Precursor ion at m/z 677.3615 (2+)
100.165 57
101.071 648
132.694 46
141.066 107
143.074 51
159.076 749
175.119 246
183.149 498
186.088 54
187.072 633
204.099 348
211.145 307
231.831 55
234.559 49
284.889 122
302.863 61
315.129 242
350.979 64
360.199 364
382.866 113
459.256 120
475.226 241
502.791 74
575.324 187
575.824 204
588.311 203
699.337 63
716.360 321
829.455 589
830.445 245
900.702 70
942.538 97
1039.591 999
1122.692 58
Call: N[Deamidated]AQPILQIDNAR (strong, 90%); NAQ[Deamidated]PILQIDNAR (very weak, 10%)
The fragments leave the site open.
Bond coverage: 8 of 11
Residues the ladder does not order: N1-A2, L6-Q7, N10-A11
Peak annotations, assuming the first: immonium Q at 101.07; a(2) at 159.08; y(1) at 175.12; internal PI-CO at 183.15; internal NA at 186.09; b(2) at 187.07; internal PI at 211.15; b(3) at 315.13; y(3) at 360.20; y(4) at 475.23; y(10)-H2O²⁺ at 575.32; y(10)-H2O²⁺ isotope at 575.82; y(5) at 588.31; y(6)-NH3 at 699.34; y(7) at 829.46; y(7) isotope at 830.45; y(8) at 942.54; y(9) at 1039.59

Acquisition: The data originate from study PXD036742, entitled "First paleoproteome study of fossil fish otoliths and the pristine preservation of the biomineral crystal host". The origin of the sample is Phycis phycis. Sample details: material: sagittal otolith (pooled fossil specimens); time: Miocene, ca. 14.8-14.6 million years; setting: fossil, preserved in clay deposit. Mass spectrometer used: Q Exactive.